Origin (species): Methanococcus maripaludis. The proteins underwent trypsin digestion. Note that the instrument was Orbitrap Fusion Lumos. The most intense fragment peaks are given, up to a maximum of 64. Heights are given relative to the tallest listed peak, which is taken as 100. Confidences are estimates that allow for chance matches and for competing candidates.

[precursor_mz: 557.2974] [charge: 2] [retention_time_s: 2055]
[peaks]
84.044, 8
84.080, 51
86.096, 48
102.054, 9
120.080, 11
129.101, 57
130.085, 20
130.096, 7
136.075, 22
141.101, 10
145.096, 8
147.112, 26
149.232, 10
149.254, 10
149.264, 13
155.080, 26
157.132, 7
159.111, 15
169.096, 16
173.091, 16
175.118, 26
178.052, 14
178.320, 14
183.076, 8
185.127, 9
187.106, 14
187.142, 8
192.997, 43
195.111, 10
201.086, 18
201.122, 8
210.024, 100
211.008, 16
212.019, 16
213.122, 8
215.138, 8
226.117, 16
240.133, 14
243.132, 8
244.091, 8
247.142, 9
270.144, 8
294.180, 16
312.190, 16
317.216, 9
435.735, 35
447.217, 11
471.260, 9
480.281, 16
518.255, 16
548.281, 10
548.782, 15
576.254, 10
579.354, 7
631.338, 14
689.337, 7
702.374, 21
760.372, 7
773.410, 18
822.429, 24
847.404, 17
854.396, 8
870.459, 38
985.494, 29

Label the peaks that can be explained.
imm(E-H2O) (84.044), imm(K-NH3) (84.080), imm(L/I) (86.096), imm(E) (102.054), y1-H2O (129.101), y1-NH3 (130.085), imm(Y) (136.075), y1 (147.112), y3 (317.216), y4 (480.281), prec-NH3++ (548.782), y7 (822.429), b7 (854.396), y8 (985.494)

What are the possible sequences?
KYNEVYGIK (99%)

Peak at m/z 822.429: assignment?
Peak m/z 822.429 -> y7: the last 7 residues (NEVYGIK), charge 1+.

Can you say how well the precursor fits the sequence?
Theoretical m/z 557.3006; mass error -5.7 ppm.